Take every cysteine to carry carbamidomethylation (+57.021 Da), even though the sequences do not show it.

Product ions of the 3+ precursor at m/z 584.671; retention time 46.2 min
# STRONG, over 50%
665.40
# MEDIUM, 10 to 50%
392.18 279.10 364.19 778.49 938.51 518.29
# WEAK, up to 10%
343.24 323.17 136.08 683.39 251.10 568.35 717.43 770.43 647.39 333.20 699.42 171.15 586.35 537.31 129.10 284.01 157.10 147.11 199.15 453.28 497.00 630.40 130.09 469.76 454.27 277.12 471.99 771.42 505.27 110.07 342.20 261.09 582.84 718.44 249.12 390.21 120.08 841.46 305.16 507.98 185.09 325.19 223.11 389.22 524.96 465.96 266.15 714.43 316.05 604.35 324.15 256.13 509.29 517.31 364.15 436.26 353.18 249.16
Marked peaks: y1 +K 147.11 | y3 +GW 390.21 | y5 +PV 586.35 | y6 +P 683.39 | y6++ 342.20 | y7 +S 770.43 | y8 +A 841.46 | y9 +P 938.51 | y9++ 469.76 | y10++ +P 518.29 | b4 517.31 | b5 +I 630.40 | b6 +S 717.43 | y1-H2O 129.10 | y1-NH3 130.09 | y10-H2O++ 509.29 | b6-H2O 699.42 | imm. F 120.08
Plausible peptides: {"KQFLISPPASPPVGWK": 0.99}
PTMs: none
Molecular formula: C85H130N20O20
Intensity explained: 20%
Bonds covered: 10 of 15
Residues the ladder does not order: K1-L4, P12-V13, G14-W15

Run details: Derived from Homo sapiens. Fragmentation by HCD.